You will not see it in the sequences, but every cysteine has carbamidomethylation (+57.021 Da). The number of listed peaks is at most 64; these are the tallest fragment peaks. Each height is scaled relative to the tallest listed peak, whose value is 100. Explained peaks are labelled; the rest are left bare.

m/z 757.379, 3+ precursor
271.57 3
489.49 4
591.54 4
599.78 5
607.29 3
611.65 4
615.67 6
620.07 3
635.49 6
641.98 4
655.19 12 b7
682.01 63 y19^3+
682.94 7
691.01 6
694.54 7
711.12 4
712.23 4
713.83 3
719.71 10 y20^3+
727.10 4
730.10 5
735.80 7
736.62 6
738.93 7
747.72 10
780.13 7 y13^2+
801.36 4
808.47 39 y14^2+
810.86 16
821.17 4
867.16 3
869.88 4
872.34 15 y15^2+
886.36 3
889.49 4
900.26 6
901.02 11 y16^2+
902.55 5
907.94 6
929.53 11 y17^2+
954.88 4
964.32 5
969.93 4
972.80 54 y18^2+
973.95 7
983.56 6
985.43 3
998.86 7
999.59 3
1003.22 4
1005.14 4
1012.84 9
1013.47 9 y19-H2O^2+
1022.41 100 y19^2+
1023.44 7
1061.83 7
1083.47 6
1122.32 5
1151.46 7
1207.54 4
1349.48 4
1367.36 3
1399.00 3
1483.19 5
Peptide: LIVSGGQGVDEPFSEAYAM[+15.9949]KR (good, 90%)
Mods: oxidation on M19
Molecular formula: C99H156N26O33S
Calculated monoisotopic mass: 2269.1049 Da
Matched intensity: 55%
Cleavages seen: 8 of 20
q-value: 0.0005
Source protein: Vancomycin permeability regulator SanA (C8U37_1167, A0A2T5IFQ4)
Protein positions: 208-228
Protein's organism: Trichococcus patagoniensis
Neutral mass: 2269.115 Da

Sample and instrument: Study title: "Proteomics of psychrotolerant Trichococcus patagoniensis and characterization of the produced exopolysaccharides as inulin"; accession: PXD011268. The sample material stems from Trichococcus patagoniensis. Proteolysis was carried out with trypsin. These are CID spectra acquired on LTQ Orbitrap. Fragment m/z values are accurate only to about 0.5.